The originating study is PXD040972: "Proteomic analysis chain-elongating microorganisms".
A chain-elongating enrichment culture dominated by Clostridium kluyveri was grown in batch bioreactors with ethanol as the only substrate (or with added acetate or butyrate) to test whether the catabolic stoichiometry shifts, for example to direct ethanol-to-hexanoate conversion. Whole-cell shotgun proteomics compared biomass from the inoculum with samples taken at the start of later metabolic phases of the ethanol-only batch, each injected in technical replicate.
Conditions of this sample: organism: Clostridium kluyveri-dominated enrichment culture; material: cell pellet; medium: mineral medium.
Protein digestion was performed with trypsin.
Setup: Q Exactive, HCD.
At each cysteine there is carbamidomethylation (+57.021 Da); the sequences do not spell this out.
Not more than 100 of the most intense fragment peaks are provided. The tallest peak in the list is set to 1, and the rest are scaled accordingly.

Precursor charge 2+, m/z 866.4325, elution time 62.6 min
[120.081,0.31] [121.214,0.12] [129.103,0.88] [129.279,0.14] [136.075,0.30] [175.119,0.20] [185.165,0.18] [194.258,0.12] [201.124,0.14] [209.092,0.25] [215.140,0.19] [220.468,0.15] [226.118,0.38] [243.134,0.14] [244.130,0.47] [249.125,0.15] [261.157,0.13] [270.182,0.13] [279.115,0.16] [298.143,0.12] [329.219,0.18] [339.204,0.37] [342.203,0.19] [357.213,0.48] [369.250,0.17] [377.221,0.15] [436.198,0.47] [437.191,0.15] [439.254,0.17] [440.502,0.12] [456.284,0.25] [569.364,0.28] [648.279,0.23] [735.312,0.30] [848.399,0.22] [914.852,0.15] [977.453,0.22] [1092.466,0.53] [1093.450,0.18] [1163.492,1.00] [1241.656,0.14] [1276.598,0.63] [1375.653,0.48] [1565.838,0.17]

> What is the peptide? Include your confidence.
DKIVLADEISPDTCR
How sure: 99%

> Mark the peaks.
y10 at 1163.492, y11 at 1276.598, y9 at 1092.466, b3 at 357.213, y12 at 1375.653, b2 at 244.130, y3 at 436.198, b2-H2O at 226.118, b3-H2O at 339.204, y6 at 735.312, b5 at 569.364, b4 at 456.284, y5 at 648.279, y8 at 977.453, y7 at 848.399, y1 at 175.119, int EI-CO at 215.140, a3 at 329.219, b4-NH3 at 439.254, int IS at 201.124, int EI at 243.134